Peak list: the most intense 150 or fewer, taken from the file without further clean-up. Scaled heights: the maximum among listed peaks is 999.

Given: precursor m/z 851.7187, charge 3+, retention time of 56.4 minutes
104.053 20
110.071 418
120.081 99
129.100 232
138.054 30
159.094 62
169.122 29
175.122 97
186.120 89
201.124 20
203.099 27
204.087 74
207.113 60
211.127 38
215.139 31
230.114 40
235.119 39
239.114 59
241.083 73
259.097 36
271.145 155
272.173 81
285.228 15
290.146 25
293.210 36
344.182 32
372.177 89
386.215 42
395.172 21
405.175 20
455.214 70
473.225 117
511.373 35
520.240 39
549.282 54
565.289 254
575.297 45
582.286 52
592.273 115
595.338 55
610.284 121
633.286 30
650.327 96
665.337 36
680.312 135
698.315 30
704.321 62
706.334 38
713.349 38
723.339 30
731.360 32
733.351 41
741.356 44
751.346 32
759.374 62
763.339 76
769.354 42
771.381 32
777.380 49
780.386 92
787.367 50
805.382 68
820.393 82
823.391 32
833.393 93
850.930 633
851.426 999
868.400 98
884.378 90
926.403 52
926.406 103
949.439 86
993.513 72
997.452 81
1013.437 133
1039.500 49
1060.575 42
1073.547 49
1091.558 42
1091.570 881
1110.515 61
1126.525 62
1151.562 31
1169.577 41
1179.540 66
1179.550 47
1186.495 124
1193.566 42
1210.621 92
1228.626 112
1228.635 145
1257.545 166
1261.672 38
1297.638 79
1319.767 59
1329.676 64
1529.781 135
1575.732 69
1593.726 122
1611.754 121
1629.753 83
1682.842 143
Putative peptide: THPSEPNYLASVAGDYFALDDDR (99%)
Modified residues: none
Theoretical neutral mass: 2552.1456 Da
Precursor mass error: -4.4 ppm
Matched intensity: 17%
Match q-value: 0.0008
Specificity: one end was not made by the enzyme
Stretches of unproven order: T1-H2, P3-N7, S11-V12, G14-F17, L19-D20
Peak identities: 110.07 [imm(H)], 120.08 [imm(F)], 175.12 [y1], 203.10 [b4-H2O++], 239.11 [b2], 290.15 [y2], 405.18 [y3], 520.24 [b9++], 633.29 [y5], 704.32 [y6], 763.34 [b7], 805.38 [y15-H2O++], 833.39 [y7-H2O], 926.40 [b8], 1039.50 [b9], 1110.52 [b10], 1179.54 [b11-H2O], 1186.50 [y10], 1257.55 [y11]

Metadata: The protein sample was treated with trypsin for digestion.